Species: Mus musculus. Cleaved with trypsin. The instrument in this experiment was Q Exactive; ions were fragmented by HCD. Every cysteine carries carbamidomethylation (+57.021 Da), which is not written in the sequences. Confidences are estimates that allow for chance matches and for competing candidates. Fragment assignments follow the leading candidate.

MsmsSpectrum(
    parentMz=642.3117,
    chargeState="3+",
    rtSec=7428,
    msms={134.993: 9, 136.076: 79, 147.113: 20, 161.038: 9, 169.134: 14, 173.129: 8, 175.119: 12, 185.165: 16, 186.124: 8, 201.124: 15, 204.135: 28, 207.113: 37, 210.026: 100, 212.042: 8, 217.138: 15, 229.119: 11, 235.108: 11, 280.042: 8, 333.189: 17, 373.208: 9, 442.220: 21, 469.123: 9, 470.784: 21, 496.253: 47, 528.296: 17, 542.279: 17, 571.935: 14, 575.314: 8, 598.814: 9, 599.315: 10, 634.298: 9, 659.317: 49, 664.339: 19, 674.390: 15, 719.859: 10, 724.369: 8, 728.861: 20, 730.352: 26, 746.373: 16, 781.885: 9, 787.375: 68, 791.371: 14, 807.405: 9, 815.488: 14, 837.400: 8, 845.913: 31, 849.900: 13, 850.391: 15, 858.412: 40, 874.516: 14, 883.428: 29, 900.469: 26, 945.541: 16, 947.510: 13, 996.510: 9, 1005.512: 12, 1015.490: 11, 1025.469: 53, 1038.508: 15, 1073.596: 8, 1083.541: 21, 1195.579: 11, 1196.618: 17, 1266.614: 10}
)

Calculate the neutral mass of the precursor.
Subtract 1.00728 from the m/z and multiply the result by 3: 1923.913 Da.

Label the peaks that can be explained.
175.119 (y1 +R), 333.189 (y3 +SA), 496.253 (y4 +Y), 659.317 (y5 +Y), 730.352 (y6 +A), 787.375 (y7 +G), 1015.490 (y9 +DL), 724.369 (y12^2 +RYL), 781.885 (y13^2 +D), 845.913 (y14^2 +Q), 235.108 (b2 +AY), 634.298 (b5 +QDR), 1025.469 (b8 +YLD), 1195.579 (b10 +LG), 1266.614 (b11 +A), 883.428 (y8-NH3), 442.220 (y8-NH3^2), 837.400 (y14-NH3^2), 207.113 (a2), 201.124 (int LD-CO), 229.119 (int LD), 136.076 (immonium Y)

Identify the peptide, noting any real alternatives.
AYQDRYLDLGAYYSAR
P(correct): 99%

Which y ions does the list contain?
y1, y3, y4, y5, y6, y7, y9, y12, y13 and y14.

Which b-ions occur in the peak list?
b2, b5, b8, b10 and b11.

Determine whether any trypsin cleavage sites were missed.
It contains 1, located after R5.